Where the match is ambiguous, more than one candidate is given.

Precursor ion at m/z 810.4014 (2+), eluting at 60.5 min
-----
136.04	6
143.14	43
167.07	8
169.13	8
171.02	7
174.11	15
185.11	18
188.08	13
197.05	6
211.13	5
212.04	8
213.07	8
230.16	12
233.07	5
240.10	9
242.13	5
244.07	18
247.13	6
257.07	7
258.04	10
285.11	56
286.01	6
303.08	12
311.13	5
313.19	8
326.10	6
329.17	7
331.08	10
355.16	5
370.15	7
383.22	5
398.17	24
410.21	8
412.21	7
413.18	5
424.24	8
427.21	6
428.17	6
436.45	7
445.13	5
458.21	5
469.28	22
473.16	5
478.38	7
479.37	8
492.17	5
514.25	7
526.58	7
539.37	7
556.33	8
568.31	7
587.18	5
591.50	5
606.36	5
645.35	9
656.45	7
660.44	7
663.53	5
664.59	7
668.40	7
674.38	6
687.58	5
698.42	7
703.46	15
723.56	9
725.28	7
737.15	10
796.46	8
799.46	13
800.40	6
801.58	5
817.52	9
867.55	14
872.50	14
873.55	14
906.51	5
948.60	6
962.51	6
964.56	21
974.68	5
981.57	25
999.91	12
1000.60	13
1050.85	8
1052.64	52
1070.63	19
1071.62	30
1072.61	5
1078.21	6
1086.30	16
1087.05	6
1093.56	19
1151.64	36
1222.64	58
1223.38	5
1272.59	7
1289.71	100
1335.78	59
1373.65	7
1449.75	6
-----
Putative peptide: (cam)-IC(cam)PVEFNPNFVAR (fairly high)
Modified residues: carbamidomethylation on the N-terminus and carbamidomethylation on C2
Monoisotopic mass: 1618.7926 Da
Intensity explained: 25%
From protein: Multifunctional methyltransferase subunit TRM112-like protein (TRMT112, Q9UI30)
Organism: Homo sapiens
Measured neutral mass: 1618.788 Da
Peak annotations:
y11+: 1289.71
a1+: 143.14
y8+: 964.56
y9+: 1093.56
y6+: 703.46
y7-H2O+: 799.46
a2+: 303.08
b2+: 331.08
y11++: 645.35
y7+: 817.52
b2-H2O+: 313.19
b3-H2O+: 410.21
b5+: 656.45
b1+: 171.02
y11-NH3+: 1272.59
b3+: 428.17
y12+: 1449.75
y4+: 492.17
y5+: 606.36

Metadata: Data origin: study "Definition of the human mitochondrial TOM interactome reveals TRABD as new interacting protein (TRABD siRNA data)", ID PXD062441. This sample is of Homo sapiens origin. Sample conditions: strain: HEK293 Flp-In T-REx; material: whole cell lysate; medium: SILAC DMEM high glucose with 10% dialyzed FBS; time: 72 h after siRNA transfection; silac mix: TRABD siRNA versus non-targeting siRNA. The protease used was trypsin. Acquisition: HCD on Orbitrap Ascend. Fragments were measured at unit resolution, so match them within 0.5 m/z.